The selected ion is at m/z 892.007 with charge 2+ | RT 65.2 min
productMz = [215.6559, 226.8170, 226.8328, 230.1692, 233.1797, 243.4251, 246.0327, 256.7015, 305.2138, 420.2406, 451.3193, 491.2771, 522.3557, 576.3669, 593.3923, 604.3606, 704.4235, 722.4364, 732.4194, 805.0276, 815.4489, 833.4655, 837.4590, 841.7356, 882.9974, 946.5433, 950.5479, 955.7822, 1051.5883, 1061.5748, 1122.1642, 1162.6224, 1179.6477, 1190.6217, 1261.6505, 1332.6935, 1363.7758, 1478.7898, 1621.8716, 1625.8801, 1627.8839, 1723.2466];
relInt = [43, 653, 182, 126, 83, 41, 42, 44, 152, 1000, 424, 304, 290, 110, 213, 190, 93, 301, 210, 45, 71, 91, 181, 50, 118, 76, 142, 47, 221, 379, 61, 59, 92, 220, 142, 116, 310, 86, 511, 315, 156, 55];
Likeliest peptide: [TMTpro]-N[Deamidated]AIQTLDEAAK[TMTpro], 99%
PTMs: a TMTpro tag on the N-terminus, deamidation on N1 and a TMTpro tag on K11
Theoretical neutral mass: 1782.0020 Da
Intensity explained: 68%
Backbone bonds with an ion: 10 of 10
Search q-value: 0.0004
From protein: Glutamate dehydrogenase (Bd0717, Q6MPX2)
Species: Bdellovibrio bacteriovorus
Measured neutral mass: 1781.999 Da
Peak labels:
m/z 420.2406: b1
m/z 451.3193: y1
m/z 1061.5748: b7
m/z 1363.7758: y10
m/z 491.2771: b2
m/z 722.4364: y4
m/z 522.3557: y2
m/z 1051.5883: y7
m/z 1190.6217: b8
m/z 593.3923: y3
m/z 732.4194: b4
m/z 604.3606: b3
m/z 837.4590: y5
m/z 305.2138: tag ion
m/z 950.5479: y6
m/z 1261.6505: b9
m/z 882.9974: precursor-H2O++
m/z 1332.6935: b10
m/z 576.3669: a3
m/z 704.4235: y4-H2O
m/z 1179.6477: y8
m/z 833.4655: b5
m/z 946.5433: b6
m/z 815.4489: b5-H2O
m/z 1162.6224: y8-NH3

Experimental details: The sample was digested using trypsin. Acquired on Orbitrap Fusion Lumos.